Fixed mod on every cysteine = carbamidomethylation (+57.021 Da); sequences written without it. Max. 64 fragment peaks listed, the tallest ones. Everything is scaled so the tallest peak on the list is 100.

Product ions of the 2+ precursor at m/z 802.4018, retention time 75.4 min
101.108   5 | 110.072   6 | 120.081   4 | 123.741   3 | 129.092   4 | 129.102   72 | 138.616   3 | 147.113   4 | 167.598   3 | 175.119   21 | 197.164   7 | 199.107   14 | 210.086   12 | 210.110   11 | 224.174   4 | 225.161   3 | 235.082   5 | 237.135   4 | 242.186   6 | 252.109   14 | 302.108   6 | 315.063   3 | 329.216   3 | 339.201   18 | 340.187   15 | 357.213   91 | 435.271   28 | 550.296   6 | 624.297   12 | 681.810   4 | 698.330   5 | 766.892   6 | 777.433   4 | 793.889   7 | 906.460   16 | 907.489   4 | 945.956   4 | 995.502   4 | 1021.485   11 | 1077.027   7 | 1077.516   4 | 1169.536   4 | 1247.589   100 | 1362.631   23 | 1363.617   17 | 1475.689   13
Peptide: KLDPEDENIDFLR - 0.99
Mods: none
Chemical formula: C70H110N18O25
Monoisotopic mass: 1602.7890 Da
Precursor mass error: +0.1 ppm
Share of listed intensity explained: 65%
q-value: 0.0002
Observed mass: 1602.789 Da
Order not shown by the fragments: P4-E5, N8-I9, F11-L12
Annotation: 101.108 a1, 120.081 immonium F, 175.119 y1, 224.174 b2-H2O, 225.161 b2-NH3, 242.186 b2, 329.216 a3, 339.201 b3-H2O, 340.187 b3-NH3, 357.213 b3, 435.271 y3, 550.296 y4, 624.297 y10 2+, 681.810 y11 2+, 698.330 b6, 777.433 y6, 793.889 prec-NH3 2+, 906.460 y7, 1021.485 y8, 1169.536 b10, 1247.589 y10, 1362.631 y11, 1475.689 y12

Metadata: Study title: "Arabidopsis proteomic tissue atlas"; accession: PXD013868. The biological material was derived from Arabidopsis thaliana. Experimental condition: strain: Columbia-0; genotype: wild type. The digesting enzyme was trypsin. Fragmentation was carried out by HCD, with Q Exactive HF as the instrument.